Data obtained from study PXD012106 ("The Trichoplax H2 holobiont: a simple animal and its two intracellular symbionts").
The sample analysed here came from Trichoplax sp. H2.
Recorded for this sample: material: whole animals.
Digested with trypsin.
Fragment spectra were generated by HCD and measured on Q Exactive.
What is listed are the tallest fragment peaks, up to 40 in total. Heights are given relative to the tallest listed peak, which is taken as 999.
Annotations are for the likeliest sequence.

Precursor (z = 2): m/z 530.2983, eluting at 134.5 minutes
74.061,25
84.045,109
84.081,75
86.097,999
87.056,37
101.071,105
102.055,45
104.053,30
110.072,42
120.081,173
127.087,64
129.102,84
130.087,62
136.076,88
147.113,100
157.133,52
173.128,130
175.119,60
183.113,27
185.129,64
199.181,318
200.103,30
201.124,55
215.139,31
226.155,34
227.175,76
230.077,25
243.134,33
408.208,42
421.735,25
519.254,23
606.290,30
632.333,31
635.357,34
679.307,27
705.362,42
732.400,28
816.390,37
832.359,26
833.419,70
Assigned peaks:
m/z 147.11: y1
m/z 606.29: y5
m/z 705.36: y6
m/z 833.42: y7
m/z 227.18: b2
m/z 129.10: y1-18
m/z 130.09: y1-17
m/z 816.39: y7-17
m/z 408.21: y7-18^2
m/z 199.18: a2
m/z 157.13: internal-AI-28
m/z 185.13: internal-AI
m/z 84.05: imm(Q-17)
m/z 84.08: imm(K-17)
m/z 86.10: imm(L/I)
m/z 101.07: imm(Q)
First choice: LIQVDC[Carbamidomethyl]AIK
P(correct): 0.99
Modified residues: carbamidomethylation on C6 | Chemical formula: C46H82N12O14S | Calculated monoisotopic mass: 1058.5794 Da | Precursor error: +2.5 ppm | Cleavages seen: 4 of 8 | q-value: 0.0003 | Protein: eIF3a PCI domain-containing protein (TRIADDRAFT_50583, B3S2S1) | Residues: 237-245 | Measured neutral mass: 1058.582 Da | Order not shown by the fragments: D5-I8